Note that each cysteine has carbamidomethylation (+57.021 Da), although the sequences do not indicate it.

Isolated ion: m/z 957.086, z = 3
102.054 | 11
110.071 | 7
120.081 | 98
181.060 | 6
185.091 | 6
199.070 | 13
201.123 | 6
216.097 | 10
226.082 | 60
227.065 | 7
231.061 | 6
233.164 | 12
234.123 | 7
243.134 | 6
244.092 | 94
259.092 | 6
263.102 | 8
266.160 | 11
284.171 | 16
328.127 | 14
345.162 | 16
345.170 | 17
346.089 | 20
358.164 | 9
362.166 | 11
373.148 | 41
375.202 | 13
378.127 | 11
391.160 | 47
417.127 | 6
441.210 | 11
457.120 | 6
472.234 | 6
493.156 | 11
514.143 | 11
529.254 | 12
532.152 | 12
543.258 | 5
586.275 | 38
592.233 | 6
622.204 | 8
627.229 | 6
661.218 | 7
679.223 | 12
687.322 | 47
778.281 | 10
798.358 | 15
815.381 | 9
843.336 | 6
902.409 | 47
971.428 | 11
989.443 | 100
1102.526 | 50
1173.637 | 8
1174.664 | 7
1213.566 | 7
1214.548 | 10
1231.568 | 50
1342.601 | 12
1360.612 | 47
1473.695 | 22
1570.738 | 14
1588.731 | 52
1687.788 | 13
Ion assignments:
a1: 102.054
Imm-H: 110.071
Imm-F: 120.081
int LS: 201.123
a2: 216.097
b2-H2O: 226.082
b2-NH3: 227.065
int DD: 231.061
int LE: 243.134
b2: 244.092
int EE: 259.092
int DF: 263.102
y2-H2O: 266.160
y2: 284.171
int DDD: 346.089
b3-H2O: 373.148
int NFL: 375.202
int DDF: 378.127
b3: 391.160
int GEDD: 417.127
y4: 472.234
int DDDF: 493.156
y5: 529.254
b5-H2O: 543.258
y6: 586.275
y7: 687.322
y8-NH3: 798.358
y8: 815.381
y9: 902.409
y10-H2O: 971.428
y10: 989.443
y11: 1102.526
y12-H2O: 1213.566
y12-NH3: 1214.548
y12: 1231.568
y13-H2O: 1342.601
y13: 1360.612
y14: 1473.695
y15: 1588.731
y16: 1687.788
Suggested sequence: ENFLGEDDDFVDLEELSSQTGGGMHK, 0.99
Elemental formula: C121H181N31O48S; Calculated mass: 2868.2396 Da; Bond coverage: 16 of 25; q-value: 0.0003

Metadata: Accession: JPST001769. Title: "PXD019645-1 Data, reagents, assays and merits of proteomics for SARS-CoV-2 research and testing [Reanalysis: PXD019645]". The protease here was trypsin. The mass spectrometer used for acquisition was Orbitrap Fusion Lumos.